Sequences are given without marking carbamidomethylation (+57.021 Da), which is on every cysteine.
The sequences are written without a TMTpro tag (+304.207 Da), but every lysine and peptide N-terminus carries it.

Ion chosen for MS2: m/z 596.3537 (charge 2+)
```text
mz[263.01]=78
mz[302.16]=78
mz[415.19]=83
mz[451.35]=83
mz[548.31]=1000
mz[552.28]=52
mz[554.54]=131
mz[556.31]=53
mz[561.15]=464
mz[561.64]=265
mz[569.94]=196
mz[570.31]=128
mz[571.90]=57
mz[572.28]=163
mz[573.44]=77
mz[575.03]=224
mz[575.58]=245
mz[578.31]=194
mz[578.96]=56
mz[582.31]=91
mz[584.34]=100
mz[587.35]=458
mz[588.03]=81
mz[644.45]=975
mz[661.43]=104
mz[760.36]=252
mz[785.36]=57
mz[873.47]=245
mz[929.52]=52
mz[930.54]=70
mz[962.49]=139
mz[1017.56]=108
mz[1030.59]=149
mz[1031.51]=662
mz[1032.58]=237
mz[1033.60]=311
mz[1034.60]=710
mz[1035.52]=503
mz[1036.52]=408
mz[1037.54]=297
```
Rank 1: GADLVLGSR
Reliability: 0.99
Elemental formula: C45[13C]7H91N13[15N]2O16 | Monoisotopic mass: 1190.6944 Da | Share of listed intensity explained: 35% | Bond coverage: 6 of 8
Labelled peaks: y6 (644.45), b3 (548.31), b4 (661.43), b5 (760.36), b6 (873.47), b7 (930.54), b8 (1017.56), y3-NH3 (302.16), b2-H2O or y4-NH3 (415.19), parent-H2O++ (587.35)

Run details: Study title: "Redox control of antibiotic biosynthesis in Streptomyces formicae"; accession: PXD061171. The sample under study is from Streptomyces formicae. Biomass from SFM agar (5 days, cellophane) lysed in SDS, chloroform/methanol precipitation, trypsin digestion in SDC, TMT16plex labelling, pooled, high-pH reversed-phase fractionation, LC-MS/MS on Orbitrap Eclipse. Experimental condition: material: whole-cell biomass; medium: SFM agar; time: 5 days growth. Digestion enzyme: trypsin. These are CID spectra acquired on Orbitrap Eclipse. Fragment m/z values are accurate only to about 0.5.